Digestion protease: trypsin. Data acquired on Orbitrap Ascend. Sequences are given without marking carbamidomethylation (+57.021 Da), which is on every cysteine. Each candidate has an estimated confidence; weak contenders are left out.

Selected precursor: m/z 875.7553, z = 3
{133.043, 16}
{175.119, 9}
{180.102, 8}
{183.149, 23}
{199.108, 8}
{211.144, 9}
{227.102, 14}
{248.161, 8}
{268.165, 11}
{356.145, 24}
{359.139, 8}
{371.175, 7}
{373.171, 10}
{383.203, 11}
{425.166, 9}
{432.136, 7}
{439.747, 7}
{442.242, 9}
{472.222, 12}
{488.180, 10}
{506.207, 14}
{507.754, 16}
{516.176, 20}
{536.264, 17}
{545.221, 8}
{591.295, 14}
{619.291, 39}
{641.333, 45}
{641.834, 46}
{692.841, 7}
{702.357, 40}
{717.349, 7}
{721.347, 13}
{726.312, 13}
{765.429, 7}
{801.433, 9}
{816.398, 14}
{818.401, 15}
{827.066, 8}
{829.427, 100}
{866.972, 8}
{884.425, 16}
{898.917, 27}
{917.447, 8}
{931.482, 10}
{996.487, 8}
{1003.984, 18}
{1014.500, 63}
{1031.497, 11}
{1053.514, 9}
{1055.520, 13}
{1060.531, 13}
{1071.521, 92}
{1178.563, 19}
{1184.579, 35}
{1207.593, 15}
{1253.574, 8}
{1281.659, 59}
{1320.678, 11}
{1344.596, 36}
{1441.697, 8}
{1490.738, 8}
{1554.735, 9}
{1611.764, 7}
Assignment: FPNM(ox)IPIPEECPLGPTNPYGHTK
Reliability: 98%
Runners-up: none
Chemical formula: C118H177N29O35S2; Precursor error: +1.4 ppm; Matched intensity: 79%; Bonds covered: 13 of 22; Neutral mass: 2624.244 Da
Identified fragments: imm C(cam) at 133.043, internal-IP-CO at 183.149, internal-PT at 199.108, internal-IP at 211.144, internal-PE at 227.102, y2 at 248.161, internal-PLG at 268.165, internal-PEE at 356.145, internal-PNM(ox) at 359.139, internal-CPL at 371.175, y4 at 442.242, internal-PNM(ox)I at 472.222, b4 at 506.207, y9^2 at 507.754, internal-PEEC at 516.176, y10^2 at 536.264, a5 at 591.295, b5 at 619.291, y12^2 at 641.333, y12^2 13C at 641.834, y6 at 702.357, y13^2 at 721.347, internal-PIPEEC at 726.312, b7-CH4SO at 765.429, a7 at 801.433, y7 at 816.398, b7 at 829.427, y16^2 at 898.917, y8 at 917.447, y9-H2O at 996.487, y18^2 at 1003.984, y9 at 1014.500, y10-H2O at 1053.514, b9 at 1055.520, y19^2 at 1060.531, y10 at 1071.521, y12 at 1281.659, b11 at 1344.596, y13 at 1441.697, b13-CH4SO at 1490.738, b13 at 1554.735, b14 at 1611.764